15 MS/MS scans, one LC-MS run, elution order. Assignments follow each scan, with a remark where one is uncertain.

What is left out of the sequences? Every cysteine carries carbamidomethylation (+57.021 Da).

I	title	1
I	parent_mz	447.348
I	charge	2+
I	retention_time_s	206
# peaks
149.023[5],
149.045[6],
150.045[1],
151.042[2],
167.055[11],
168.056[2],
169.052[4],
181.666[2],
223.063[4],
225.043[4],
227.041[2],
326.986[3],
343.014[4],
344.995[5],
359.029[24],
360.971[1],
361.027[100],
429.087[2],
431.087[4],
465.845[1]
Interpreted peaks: none
Best hit: none found

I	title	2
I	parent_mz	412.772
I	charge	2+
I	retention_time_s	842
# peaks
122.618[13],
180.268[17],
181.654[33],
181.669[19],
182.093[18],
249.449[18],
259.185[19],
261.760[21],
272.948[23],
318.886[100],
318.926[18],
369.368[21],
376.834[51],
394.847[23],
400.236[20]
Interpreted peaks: y3+ (400.236)
Best hit: LVVIPQR, probability 30%

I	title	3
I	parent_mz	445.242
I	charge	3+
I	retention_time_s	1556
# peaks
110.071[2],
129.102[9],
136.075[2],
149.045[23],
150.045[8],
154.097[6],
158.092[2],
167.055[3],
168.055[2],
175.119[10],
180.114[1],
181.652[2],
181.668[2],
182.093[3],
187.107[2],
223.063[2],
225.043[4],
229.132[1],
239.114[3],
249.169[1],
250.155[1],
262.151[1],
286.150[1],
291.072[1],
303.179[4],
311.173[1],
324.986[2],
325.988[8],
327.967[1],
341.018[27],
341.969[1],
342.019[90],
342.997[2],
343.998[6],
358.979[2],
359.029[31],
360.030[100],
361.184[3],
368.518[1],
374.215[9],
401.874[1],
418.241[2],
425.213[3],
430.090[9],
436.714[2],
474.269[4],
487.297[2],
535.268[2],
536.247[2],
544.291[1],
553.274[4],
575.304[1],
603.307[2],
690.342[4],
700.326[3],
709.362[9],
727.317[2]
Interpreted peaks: none
Best hit: no confident match

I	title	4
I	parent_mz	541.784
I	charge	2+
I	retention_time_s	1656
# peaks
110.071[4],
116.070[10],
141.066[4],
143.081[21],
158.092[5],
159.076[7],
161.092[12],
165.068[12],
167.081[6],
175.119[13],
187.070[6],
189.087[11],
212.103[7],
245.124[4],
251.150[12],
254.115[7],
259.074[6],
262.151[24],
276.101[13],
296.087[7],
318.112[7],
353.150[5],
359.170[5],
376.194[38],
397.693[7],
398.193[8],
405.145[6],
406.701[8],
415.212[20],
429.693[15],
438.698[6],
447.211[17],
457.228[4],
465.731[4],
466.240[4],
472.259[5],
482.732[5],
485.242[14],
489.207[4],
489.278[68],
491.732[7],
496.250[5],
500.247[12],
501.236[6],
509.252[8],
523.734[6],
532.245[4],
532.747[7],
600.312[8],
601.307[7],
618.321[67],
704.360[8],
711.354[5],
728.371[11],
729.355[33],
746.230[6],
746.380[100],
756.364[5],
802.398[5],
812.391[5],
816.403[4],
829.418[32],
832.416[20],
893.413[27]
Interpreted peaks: y1+ (175.119), y6+ (704.360), y7+ (832.416), y8++ (485.242), b2+ (251.150), y1-NH3+ (158.092), Imm-H (110.071)
Best hit: LHQEETGLR, probability 85%
Apparently also in the isolation window: STM[+15.9949]QELNSR [z=2] - b2+ (189.087), y2+ (262.151), y3+ (376.194), y4+ (489.278), y5+ (618.321), y6+ (746.380), y7+ (893.413)

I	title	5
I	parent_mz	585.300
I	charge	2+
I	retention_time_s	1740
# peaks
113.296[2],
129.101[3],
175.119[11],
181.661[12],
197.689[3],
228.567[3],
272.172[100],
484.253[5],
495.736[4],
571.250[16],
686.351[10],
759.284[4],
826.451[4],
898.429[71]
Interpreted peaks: y1+ (175.119), y2+ (272.172), y4+ (484.253), b6+ (686.351), b8+ (898.429)
Best hit: LVDSRDPDPR, probability 65%

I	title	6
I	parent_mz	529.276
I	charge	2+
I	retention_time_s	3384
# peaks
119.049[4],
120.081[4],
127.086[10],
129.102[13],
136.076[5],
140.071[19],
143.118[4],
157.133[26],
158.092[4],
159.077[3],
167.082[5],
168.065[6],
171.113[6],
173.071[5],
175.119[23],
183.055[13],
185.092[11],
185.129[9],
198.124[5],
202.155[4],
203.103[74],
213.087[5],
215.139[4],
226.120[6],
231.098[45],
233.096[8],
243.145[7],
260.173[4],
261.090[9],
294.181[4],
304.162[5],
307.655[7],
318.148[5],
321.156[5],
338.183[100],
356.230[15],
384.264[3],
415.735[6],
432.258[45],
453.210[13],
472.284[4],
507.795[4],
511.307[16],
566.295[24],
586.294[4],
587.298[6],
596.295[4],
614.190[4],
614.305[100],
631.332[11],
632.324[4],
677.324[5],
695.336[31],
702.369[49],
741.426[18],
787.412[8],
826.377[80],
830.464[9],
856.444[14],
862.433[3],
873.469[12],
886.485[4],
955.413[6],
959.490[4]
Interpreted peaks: none
Best hit: unidentified
Some peaks fit a peptide that may have been co-isolated: TEMELDYR [z=2] - y1+ (175.119), b2+ (231.098), y2+ (338.183), y3+ (453.210), y4+ (566.295), y5+ (695.336), y6+ (826.377), y7+ (955.413)

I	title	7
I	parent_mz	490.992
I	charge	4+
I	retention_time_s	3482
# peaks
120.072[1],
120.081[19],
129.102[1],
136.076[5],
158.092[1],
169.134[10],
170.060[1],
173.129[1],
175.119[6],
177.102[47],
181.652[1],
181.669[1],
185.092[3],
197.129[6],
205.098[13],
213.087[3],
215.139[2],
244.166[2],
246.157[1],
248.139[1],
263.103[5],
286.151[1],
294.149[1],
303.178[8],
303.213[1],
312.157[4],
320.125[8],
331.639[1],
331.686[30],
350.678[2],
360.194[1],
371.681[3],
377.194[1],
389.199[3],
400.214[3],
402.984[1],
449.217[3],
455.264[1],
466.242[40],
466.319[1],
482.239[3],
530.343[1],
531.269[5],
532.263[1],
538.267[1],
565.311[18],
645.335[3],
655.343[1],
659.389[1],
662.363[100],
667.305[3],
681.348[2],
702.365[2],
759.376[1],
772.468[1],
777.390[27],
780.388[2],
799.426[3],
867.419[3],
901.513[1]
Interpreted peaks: y1+ (175.119), y5+ (702.365), y6+ (799.426), y6++ (400.214), b3+ (377.194), b5+ (531.269), y1-NH3+ (158.092), y4-NH3++ (286.151), y7-NH3++ (449.217), Imm-Y (136.076)
Best hit: RYGPGM[+15.9949]GQALDPNYHLR, probability 60%
Apparently also in the isolation window: YSSAYELEGAVKR [z=3] - y2+ (303.213), y5+ (530.343), y6+ (659.389), y7+ (772.468), y8+ (901.513)

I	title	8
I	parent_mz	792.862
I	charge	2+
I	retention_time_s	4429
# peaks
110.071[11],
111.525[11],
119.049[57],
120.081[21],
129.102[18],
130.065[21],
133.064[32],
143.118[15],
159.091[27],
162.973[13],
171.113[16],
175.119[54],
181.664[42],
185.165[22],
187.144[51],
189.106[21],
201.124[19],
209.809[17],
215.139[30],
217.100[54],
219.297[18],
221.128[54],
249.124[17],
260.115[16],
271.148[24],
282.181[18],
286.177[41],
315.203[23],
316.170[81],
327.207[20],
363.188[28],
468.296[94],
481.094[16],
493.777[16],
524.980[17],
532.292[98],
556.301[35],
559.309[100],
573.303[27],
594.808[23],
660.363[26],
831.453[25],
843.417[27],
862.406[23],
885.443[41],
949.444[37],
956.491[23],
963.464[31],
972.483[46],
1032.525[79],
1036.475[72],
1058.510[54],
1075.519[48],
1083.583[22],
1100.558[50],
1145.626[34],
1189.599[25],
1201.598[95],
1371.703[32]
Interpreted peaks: y1+ (175.119), y4+ (532.292), y8+ (862.406), y9+ (949.444), y10+ (1036.475), b2+ (249.124), y4-CH4SO+ (468.296), y9-CH4SO+ (885.443), y10-CH4SO+ (972.483), a2+ (221.128), Imm-F (120.081), Imm-W (159.091)
Best hit: TFGGWSSAGSDPM[+15.9949]LR, probability 90%
Apparently also in the isolation window: TIAVTGSIATDHLMR [z=2] - b2+ (215.139), b3+ (286.177), y4+ (556.301), y7+ (843.417), y10+ (1100.558), y11+ (1201.598), y13+ (1371.703)

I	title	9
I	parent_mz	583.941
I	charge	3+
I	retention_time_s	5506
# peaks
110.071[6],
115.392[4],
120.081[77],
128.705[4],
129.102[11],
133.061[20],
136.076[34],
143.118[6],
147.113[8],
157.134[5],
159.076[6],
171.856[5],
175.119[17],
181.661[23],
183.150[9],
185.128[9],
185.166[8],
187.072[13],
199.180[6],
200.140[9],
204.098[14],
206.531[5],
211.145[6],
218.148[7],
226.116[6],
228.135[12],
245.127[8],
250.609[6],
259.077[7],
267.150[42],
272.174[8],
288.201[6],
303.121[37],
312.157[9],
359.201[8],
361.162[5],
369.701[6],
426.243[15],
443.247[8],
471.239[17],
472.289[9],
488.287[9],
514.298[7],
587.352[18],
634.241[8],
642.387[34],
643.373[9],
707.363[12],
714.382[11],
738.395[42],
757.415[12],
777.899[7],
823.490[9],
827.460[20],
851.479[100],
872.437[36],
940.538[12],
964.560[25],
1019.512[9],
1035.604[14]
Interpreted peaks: none
Best hit: no confident match

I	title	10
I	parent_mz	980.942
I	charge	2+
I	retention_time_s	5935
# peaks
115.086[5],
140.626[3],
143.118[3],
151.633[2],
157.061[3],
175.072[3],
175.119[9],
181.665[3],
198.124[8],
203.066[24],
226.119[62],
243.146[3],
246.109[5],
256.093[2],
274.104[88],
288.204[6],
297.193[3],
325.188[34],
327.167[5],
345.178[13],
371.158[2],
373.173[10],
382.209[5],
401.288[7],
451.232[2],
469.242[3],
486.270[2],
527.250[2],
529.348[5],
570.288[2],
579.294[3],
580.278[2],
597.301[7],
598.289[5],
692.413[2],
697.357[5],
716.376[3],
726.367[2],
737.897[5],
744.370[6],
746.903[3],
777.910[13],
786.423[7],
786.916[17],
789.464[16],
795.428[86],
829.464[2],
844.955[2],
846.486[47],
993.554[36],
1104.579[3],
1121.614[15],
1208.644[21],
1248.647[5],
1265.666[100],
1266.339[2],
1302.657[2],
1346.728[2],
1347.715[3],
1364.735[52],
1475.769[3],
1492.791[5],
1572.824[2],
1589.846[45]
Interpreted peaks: none
Best hit: unidentified
Some peaks fit a peptide that may have been co-isolated: SDAVPQVGSQFGPYQLLR [z=2] - y1+ (175.119), b2+ (203.066), b3+ (274.104), y2+ (288.204), b4+ (373.173), y3+ (401.288), y4+ (529.348), y5+ (692.413), b7+ (697.357), y6+ (789.464), y7+ (846.486), y8+ (993.554), y9+ (1121.614), y10+ (1208.644), y11+ (1265.666), y12+ (1364.735), y13+ (1492.791), y14+ (1589.846)

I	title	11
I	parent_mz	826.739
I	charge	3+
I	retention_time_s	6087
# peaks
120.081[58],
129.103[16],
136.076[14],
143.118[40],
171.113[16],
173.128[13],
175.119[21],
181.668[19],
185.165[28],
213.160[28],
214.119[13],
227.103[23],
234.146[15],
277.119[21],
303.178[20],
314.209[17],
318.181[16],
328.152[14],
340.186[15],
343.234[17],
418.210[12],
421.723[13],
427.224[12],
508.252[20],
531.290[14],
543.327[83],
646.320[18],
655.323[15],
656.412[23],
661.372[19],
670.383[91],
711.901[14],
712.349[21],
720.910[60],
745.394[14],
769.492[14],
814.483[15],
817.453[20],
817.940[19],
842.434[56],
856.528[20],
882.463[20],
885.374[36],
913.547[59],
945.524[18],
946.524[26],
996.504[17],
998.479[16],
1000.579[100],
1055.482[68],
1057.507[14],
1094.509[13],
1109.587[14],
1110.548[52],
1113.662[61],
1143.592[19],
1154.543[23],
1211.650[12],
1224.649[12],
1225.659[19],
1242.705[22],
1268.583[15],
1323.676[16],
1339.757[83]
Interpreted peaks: none
Best hit: unassigned
Some peaks fit a peptide that may have been co-isolated: LVTPELSGSLLPGITR [z=2] - y1+ (175.119), b2+ (213.160), b3+ (314.209), y5+ (543.327), y6+ (656.412), y7+ (769.492), y8+ (856.528), y9+ (913.547), y10+ (1000.579), y11+ (1113.662), y12+ (1242.705), y13+ (1339.757)

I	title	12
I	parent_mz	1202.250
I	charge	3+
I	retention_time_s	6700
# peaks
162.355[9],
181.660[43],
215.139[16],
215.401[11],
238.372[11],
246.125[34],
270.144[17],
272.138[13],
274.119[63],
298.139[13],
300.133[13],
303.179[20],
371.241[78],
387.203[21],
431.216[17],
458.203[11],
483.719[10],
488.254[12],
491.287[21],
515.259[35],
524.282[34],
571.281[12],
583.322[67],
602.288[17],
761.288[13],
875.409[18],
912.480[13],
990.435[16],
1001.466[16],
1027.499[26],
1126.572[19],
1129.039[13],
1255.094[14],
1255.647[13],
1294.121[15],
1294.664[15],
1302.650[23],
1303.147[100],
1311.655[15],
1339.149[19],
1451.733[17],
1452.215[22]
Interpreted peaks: y5+ (491.287), y26++ (1302.650), b2+ (274.119), b3+ (387.203), b4+ (488.254), b9+ (1001.466), y26-NH3++ (1294.121), b5-H2O+ (571.281), a2+ (246.125), int PEA (298.139), int LTTD (431.216), int PPGSGK (524.282)
Best hit: SWLTTDPEAPPGSGKPEPFGDDYDLASVLAAATTK, probability 60%

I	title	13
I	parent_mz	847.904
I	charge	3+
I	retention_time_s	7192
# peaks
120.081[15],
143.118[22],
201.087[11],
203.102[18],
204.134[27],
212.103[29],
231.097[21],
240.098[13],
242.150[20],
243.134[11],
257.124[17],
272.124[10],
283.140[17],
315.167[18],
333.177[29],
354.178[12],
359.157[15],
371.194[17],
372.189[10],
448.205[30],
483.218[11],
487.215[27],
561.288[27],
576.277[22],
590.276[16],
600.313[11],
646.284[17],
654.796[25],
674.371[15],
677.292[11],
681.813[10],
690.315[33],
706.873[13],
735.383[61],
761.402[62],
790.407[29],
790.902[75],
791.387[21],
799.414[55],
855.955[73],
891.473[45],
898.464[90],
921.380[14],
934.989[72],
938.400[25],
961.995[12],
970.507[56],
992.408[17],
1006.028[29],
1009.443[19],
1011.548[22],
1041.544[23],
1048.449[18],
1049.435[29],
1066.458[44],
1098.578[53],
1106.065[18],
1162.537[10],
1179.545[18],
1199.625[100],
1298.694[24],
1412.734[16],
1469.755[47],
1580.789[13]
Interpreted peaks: none
Best hit: not identified

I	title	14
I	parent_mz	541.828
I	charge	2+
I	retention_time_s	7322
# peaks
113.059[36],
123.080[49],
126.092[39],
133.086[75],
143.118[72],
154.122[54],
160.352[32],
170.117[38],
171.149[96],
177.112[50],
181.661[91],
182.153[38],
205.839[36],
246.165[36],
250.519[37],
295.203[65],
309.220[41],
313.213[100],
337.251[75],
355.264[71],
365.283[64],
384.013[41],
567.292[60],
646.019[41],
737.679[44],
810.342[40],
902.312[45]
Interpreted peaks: none
Best hit: no confident match

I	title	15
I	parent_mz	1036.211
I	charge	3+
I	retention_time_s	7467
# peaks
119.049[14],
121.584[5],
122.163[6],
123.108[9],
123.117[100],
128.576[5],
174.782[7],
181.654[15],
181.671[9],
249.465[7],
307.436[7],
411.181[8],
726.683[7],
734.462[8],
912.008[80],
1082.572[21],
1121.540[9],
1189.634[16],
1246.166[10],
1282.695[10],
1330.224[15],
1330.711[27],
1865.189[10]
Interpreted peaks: none
Best hit: unassigned

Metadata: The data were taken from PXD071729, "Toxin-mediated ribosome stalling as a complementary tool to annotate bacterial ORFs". The sample comes from Mycobacterium tuberculosis H37Rv. The enzyme used for digestion was trypsin. Measured on Orbitrap Eclipse.